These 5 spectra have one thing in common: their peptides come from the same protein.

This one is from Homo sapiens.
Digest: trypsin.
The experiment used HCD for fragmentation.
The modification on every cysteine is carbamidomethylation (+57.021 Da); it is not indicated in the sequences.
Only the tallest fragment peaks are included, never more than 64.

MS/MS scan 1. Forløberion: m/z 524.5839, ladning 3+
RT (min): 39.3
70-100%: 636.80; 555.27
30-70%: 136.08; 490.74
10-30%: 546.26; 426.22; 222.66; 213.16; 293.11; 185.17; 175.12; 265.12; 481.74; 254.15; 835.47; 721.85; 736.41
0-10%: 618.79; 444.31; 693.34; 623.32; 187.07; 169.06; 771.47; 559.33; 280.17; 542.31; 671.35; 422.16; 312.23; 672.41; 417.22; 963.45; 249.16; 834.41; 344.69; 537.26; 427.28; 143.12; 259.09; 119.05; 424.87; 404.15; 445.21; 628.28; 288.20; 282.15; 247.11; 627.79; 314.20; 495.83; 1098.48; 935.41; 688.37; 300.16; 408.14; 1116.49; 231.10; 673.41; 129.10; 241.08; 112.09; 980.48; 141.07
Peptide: Q[Deamidated]GIYEEYEDIRR (prob. 0.99)
Ion assignments: 636.80: y9++, 555.27: y8++, 136.08: imm. Y, 490.74: y7++, 546.26: y8-H2O++, 426.22: y6++, 222.66: y3++, 293.11: internal YE, 175.12: y1, 265.12: internal YE-CO, 481.74: y7-H2O++, 721.85: y11++, 444.31: y3, 693.34: y10++, 187.07: b2, 169.06: b2-H2O, 559.33: y4, 280.17: y4++, 542.31: y4-NH3, 671.35: y5-NH3, 422.16: internal YEE, 417.22: y6-H2O++, 963.45: y7-NH3, 834.41: y6-NH3, 344.69: y5++, 427.28: y3-NH3, 259.09: internal EE, 424.87: y9+++, 404.15: internal YEE-H2O, 445.21: b4-H2O, 628.28: y9-NH3++, 282.15: b3-H2O, 627.79: y9-H2O++, 314.20: y2-NH3, 688.37: y5, 300.16: b3, 408.14: internal YED, 231.10: internal EE-CO, 241.08: internal EE-H2O, 112.09: imm. R-NH3, 980.48: y7
Apparently also in the isolation window: VLVIVM[Oxidation]TTR [z=2] - 213.16: b2, 312.23: b3, 623.32: y5, 736.41: y6, 835.47: y7

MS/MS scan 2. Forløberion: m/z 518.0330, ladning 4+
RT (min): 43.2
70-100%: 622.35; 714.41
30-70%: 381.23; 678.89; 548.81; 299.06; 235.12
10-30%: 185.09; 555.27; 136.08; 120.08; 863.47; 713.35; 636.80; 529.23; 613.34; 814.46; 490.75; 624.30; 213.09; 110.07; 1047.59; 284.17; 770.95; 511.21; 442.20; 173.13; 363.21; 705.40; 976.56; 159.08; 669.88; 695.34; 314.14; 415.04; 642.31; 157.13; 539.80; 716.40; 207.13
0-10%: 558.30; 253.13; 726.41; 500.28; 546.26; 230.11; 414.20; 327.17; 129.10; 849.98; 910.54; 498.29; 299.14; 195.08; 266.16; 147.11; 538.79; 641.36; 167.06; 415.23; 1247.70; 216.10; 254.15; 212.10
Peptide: DPTGASIALFTARLHHPHK (prob. 0.98)
Ion assignments: 622.35: y10++, 714.41: y12++, 381.23: y3, 678.89: y11++, 548.81: y9++, 235.12: internal HP, 185.09: a2, 120.08: imm. F, 713.35: b8, 529.23: b6, 613.34: y10-H2O++, 814.46: y14++, 624.30: b7-H2O, 213.09: b2, 110.07: imm. H, 284.17: y2, 770.95: y13++, 511.21: b6-H2O, 442.20: b5, 363.21: y3-H2O, 705.40: y12-H2O++, 159.08: internal TG, 669.88: y11-H2O++, 695.34: b8-H2O, 314.14: b3, 642.31: b7, 539.80: y9-H2O++, 207.13: internal HP-CO, 500.28: y4-H2O, 230.11: internal TGA, 414.20: a5, 327.17: internal PTGA, 129.10: y1-H2O, 849.98: y15++, 498.29: y8++, 195.08: b2-H2O, 266.16: y2-H2O, 147.11: y1, 415.23: y10+++, 216.10: internal GAS, 212.10: internal TGA-H2O

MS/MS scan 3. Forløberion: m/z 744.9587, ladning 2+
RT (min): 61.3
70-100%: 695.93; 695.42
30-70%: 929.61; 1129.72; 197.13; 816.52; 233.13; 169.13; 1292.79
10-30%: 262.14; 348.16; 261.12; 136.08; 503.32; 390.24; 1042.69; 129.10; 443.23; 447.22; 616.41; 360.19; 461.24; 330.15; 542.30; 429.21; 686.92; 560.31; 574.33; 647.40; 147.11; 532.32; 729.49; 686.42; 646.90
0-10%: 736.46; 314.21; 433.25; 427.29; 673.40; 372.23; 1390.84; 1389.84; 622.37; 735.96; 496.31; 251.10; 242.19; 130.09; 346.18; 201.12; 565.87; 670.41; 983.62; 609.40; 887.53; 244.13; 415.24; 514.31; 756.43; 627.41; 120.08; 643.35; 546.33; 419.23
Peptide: VPYSIISLLLKDK (prob. 0.99)
Ion assignments: 695.93: y12++ isotope, 695.42: y12++, 929.61: y8, 1129.72: y10, 197.13: b2, 816.52: y7, 233.13: internal PY-CO, 169.13: a2, 1292.79: y11, 262.14: y2, 348.16: internal PYS, 261.12: internal PY, 136.08: imm. Y, 503.32: y4, 390.24: y3, 1042.69: y9, 129.10: y1-H2O, 447.22: b4, 616.41: y5, 360.19: b3, 461.24: internal PYSI, 330.15: internal PYS-H2O, 542.30: b5-H2O, 429.21: b4-H2O, 686.92: y12-H2O++ isotope, 560.31: b5, 574.33: internal PYSII, 647.40: y11++ isotope, 147.11: y1, 532.32: a5, 729.49: y6, 686.42: y12-H2O++, 646.90: y11++, 736.46: precursor-H2O++ isotope, 314.21: internal SII, 427.29: internal IISL, 673.40: b6, 372.23: y3-H2O, 1390.84: y12 isotope, 1389.84: y12, 735.96: precursor-H2O++, 251.10: internal YS, 242.19: internal LK, 130.09: y1-NH3, 201.12: internal SI, 244.13: y2-H2O, 419.23: a4

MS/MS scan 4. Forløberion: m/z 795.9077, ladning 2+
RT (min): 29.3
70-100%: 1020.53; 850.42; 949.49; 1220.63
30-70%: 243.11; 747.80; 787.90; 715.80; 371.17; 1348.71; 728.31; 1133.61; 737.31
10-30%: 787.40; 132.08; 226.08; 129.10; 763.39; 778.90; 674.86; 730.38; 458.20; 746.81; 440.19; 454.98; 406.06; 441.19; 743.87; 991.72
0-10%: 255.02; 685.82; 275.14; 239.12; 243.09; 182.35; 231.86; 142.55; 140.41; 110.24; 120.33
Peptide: NQQSLAVSNMGARSK (prob. 0.99)
Ion assignments: 1020.53: y10, 850.42: y8, 949.49: y9, 1220.63: y12, 243.11: b2, 371.17: b3, 1348.71: y13, 1133.61: y11, 787.40: precursor-NH3++, 226.08: b2-NH3, 129.10: y1-H2O, 763.39: y7, 674.86: y13++, 730.38: y14-NH3++, 458.20: b4, 440.19: b4-H2O

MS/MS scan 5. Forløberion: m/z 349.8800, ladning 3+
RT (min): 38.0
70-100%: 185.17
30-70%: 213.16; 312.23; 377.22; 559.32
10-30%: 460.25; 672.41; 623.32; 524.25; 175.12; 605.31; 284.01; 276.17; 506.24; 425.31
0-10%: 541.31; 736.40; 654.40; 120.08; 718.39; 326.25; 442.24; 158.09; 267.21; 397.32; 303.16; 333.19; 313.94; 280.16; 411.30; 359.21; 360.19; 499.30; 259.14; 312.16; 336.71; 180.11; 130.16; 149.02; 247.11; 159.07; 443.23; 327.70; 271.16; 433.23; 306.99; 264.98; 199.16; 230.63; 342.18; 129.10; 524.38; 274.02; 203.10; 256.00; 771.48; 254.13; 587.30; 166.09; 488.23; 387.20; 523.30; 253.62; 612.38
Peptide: VLVIVM[Oxidation]TTR (prob. 0.99)
Ion assignments: 185.17: a2, 213.16: b2, 312.23: b3, 377.22: y3, 559.32: y5-CH4SO, 460.25: y4-CH4SO, 672.41: y6-CH4SO, 623.32: y5, 524.25: y4, 175.12: y1, 605.31: y5-H2O, 276.17: y2, 506.24: y4-H2O, 425.31: b4, 736.40: y6, 718.39: y6-H2O, 326.25: internal LVI, 158.09: y1-NH3, 397.32: a4, 303.16: y5-H2O++, 280.16: y5-CH4SO++, 359.21: y3-H2O, 360.19: internal IVM[Oxidation], 259.14: y2-NH3, 312.16: y5++, 180.11: y3-H2O++, 247.11: internal VM[Oxidation], 524.38: b5, 203.10: internal TT, 771.48: y7-CH4SO, 253.62: y4-H2O++

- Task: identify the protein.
  Tyrosine-protein phosphatase non-receptor type 9 (PTPN9, P43378).

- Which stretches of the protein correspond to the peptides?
  DPTGASIALFTARLHHPHK (103-121), VPYSIISLLLKDK (197-209), QGIYEEYEDIRR (301-312), VLVIVMTTR (395-403), NQQSLAVSNMGARSK (489-503).

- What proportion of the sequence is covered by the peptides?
  Sequence coverage: 68/593 residues, 11%.